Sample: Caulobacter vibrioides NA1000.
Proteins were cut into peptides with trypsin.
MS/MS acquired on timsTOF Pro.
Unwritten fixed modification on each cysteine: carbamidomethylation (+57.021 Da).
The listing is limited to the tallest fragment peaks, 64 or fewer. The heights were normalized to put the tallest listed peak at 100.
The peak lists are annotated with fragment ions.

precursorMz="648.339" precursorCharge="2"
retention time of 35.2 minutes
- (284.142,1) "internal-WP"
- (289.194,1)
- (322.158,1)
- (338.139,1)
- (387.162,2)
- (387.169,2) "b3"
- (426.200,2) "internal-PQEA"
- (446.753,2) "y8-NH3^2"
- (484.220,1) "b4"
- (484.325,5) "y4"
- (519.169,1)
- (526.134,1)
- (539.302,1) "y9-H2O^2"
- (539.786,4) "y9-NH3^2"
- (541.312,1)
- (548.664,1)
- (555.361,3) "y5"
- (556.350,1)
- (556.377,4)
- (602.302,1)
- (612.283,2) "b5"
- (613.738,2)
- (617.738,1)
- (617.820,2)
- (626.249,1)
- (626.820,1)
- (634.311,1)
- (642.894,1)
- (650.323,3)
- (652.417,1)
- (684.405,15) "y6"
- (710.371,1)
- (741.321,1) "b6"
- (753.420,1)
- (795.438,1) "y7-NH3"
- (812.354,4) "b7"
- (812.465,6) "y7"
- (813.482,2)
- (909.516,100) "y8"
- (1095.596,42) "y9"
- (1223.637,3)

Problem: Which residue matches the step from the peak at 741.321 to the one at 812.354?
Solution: It works out to 71.033, which fits alanine (A) (residue mass 71.037).

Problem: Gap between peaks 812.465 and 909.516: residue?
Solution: gap=97.051; residue=proline (P); residue mass=97.053

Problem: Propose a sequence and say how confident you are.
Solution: AEWPQEAPVLR, probability 99%

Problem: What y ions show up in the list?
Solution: y4, y5, y6, y7, y8 and y9.

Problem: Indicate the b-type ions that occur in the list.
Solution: b3, b4, b5, b6 and b7.

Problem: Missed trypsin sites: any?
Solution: Zero.

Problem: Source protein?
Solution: Acyl-CoA hydrolase (CCNA_00190, A0A0H3C666), residues 22 to 32.